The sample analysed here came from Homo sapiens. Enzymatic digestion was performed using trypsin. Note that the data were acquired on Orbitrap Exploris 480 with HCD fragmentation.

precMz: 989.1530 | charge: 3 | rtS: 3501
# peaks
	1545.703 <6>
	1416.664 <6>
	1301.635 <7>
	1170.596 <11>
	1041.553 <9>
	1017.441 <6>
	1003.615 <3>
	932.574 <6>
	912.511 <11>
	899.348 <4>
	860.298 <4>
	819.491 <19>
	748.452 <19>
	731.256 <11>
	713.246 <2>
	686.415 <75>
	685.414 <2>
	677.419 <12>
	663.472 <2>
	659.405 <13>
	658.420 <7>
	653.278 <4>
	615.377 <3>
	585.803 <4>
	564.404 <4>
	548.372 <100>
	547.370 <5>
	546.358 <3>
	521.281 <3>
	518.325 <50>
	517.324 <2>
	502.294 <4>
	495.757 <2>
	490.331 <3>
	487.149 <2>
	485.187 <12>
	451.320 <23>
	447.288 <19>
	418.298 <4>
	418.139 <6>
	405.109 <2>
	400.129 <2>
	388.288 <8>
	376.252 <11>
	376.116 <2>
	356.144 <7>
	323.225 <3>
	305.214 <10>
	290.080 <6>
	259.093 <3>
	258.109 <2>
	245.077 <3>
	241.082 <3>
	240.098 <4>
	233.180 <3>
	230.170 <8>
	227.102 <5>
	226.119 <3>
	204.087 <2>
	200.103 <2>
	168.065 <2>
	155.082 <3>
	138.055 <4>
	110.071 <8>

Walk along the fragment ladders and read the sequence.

With a charge of 3+, the precursor at m/z 989.1530 amounts to 2964.437 Da as a neutral molecule.

y ions in order from the C-terminus, measured from water plus a proton (19.018):
y1 451.320: +432.302 = K(+304.21)
y2 548.372: +97.052 = P
y3 677.419: +129.047 = E
y4 748.452: +71.033 = A
y5 819.491: +71.039 = A
y6 932.574: +113.083 = L/I
y7 1003.615: +71.041 = A
Step from the final y ion to the whole peptide (MH+): 1961.83 = residues not identified by this step

From a start of one proton (1.007), the b ions read from the N-terminal end:
b1 376.252: +375.245 = A with the terminal +304.21
b2 447.288: +71.036 = A
b3 518.325: +71.037 = A
b4 615.377: +97.052 = P
b5 686.415: +71.038 = A
b7 912.511: +226.096 = perhaps E + P (order unknown)
b8 1041.553: +129.042 = E
b9 1170.596: +129.043 = E
b10 1301.635: +131.039 = M
b11 1416.664: +115.029 = D
b12 1545.703: +129.039 = E

The complement of y 1003.615 lies 417.13 from b 1545.703: residues not identified by this step

Combined: [+304.2071]-AAAPA{226.096}EEMDE{417.13}ALAAEPK[+304.2071]. These steps give only the mass of each gap. Read L as L or I.

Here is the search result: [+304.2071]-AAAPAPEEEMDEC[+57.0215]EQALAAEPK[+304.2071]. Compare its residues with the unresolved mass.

PE accounts for the 226.096 gap (calc. 226.095).
C[+57.0215]EQ accounts for the 417.13 gap (calc. 417.132).
The peptide's calculated mass is 2964.434 Da.

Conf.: firm
Peak annotations: 200.103 -> internal QA; 227.102 -> internal PE; 240.098 -> internal EQ-H2O; 241.082 -> internal EE-H2O; 245.077 -> internal DE; 258.109 -> internal EQ; 259.093 -> internal EE; 290.080 -> internal EC[+57.0215]; 305.214 -> intact tag; 356.144 -> internal PEE; 376.116 -> internal EMD; 376.252 -> b1+; 400.129 -> internal C[+57.0215]EQ-H2O; 405.109 -> internal DEC[+57.0215]; 418.139 -> internal C[+57.0215]EQ; 447.288 -> b2+; 451.320 -> y1+; 485.187 -> internal PEEE; 490.331 -> a3+; 518.325 -> b3+; 548.372 -> y2+; 615.377 -> b4+; 653.278 -> internal PAPEEE; 658.420 -> a5+; 659.405 -> y3-H2O+; 677.419 -> y3+; 686.415 -> b5+; 731.256 -> internal PEEEMD; 748.452 -> y4+; 819.491 -> y5+; 912.511 -> b7+; 932.574 -> y6+; 1003.615 -> y7+; 1041.553 -> b8+; 1170.596 -> b9+; 1301.635 -> b10+; 1416.664 -> b11+; 1545.703 -> b12+